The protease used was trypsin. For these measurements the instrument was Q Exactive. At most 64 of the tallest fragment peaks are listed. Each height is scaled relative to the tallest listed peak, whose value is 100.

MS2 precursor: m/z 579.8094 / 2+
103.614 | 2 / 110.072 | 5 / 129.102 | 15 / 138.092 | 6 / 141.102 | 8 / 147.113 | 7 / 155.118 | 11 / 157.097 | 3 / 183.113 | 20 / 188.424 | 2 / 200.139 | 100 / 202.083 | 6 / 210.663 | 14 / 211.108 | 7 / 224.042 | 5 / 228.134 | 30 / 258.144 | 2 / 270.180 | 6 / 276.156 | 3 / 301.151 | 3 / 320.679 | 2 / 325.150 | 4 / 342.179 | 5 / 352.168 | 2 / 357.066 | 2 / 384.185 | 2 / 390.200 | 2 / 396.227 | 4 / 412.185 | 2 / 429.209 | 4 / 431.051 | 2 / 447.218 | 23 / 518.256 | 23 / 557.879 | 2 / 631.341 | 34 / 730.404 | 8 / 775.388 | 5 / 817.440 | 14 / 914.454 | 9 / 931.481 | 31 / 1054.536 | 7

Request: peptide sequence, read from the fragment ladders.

With a charge of 2+, the precursor at m/z 579.8094 amounts to 1157.604 Da as a neutral molecule.

From a start of water plus a proton (19.018), the y ions read from the C-terminal end:
y1 147.113: +128.095 = K
y2 276.156: +129.043 = E
y3 390.200: +114.044 = N
y4 447.218: +57.018 = G
y5 518.256: +71.038 = A
y6 631.341: +113.085 = L/I
y7 730.404: +99.063 = V
y8 817.440: +87.036 = S
y9 931.481: +114.041 = N
Taking the last y ion from MH+ leaves 227.13 = a gap that could be A + R, or L/I + N, or Q + V

We read the b series from the N-terminus, starting from a proton (1.007):
b2 228.134: +227.127 = a gap that could be A + R, or L/I + N, or Q + V
b3 342.179: +114.045 = N
b4 429.209: +87.030 = S

Sequence with mass gaps: [227.127 Da]NSVLAGNEK. L = Leu or Ile.

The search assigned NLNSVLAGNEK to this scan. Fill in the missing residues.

227.127 = NL (calculated 227.127)
Whole peptide: calculated 1157.604 Da, measured 1157.604.

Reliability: 0.99
Explained peaks: 147.113 -> y1, 276.156 -> y2, 390.200 -> y3, 447.218 -> y4, 518.256 -> y5, 631.341 -> y6, 730.404 -> y7, 817.440 -> y8, 931.481 -> y9, 228.134 -> b2, 342.179 -> b3, 429.209 -> b4, 129.102 -> y1-H2O, 258.144 -> y2-H2O, 914.454 -> y9-NH3, 211.108 -> b2-NH3, 325.150 -> b3-NH3, 412.185 -> b4-NH3, 200.139 -> a2, 202.083 -> int. NS, 301.151 -> int. NSV